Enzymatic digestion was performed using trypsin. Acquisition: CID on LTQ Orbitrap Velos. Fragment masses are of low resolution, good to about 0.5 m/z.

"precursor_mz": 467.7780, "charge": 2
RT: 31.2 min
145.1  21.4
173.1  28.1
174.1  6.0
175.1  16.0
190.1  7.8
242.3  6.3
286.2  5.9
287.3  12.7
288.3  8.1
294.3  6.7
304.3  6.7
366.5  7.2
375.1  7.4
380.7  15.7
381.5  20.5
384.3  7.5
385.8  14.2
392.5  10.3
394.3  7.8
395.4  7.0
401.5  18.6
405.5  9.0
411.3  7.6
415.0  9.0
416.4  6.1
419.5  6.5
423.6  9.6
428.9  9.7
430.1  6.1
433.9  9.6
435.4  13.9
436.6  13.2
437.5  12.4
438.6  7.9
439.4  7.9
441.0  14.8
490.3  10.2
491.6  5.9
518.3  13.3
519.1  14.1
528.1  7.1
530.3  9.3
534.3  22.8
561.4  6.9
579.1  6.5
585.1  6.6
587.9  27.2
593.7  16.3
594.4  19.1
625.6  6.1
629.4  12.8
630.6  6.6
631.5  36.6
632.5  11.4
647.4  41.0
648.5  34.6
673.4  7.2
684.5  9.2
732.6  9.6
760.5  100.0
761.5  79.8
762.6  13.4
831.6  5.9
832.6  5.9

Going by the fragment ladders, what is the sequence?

With a charge of 2+, the precursor at m/z 467.7780 amounts to 933.541 Da as a neutral molecule.

y series, read from the C-terminus, beginning at water plus a proton (19.018):
y1 175.1: +156.1 = R
y2 288.3: +113.2 = L/I
y3 401.5: +113.2 = L/I
y4 530.3: +128.8 = E
y5 631.5: +101.2 = T
Delta (MH+ - last y): 303.0 = tentatively F + R, or M(+15.99) + R, order unknown

b series, N-terminal end first, starting from the mass of a proton (1.007):
b2 304.3: +303.3 = tentatively F + R, or M(+15.99) + R, order unknown
b4 534.3: +230.0 = tentatively D + D, or E + T, or M + V, order unknown
b5 647.4: +113.1 = L/I
b6 760.5: +113.1 = L/I
How far from the last b ion to MH+ minus water? 156.0 = R

Reading, N- to C-terminus: <gap 303.3>TELLR (unresolved stretches are given as masses). Leu and Ile weigh the same, so both are written L.

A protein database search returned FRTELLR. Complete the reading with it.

- FR: calculated 303.170, observed 303.3
Whole peptide: calculated 933.540 Da, measured 933.541.

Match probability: 99%
Assignments:
y1	175.1
b2-H2O	286.2
b2-NH3	287.3
y2	288.3
b2	304.3
y3-NH3	384.3
y6^2	394.3
y3	401.5
y4	530.3
b4	534.3
b5-H2O	629.4
b5-H2O 13C	630.6
y5	631.5
y5 13C	632.5
b5	647.4
b6	760.5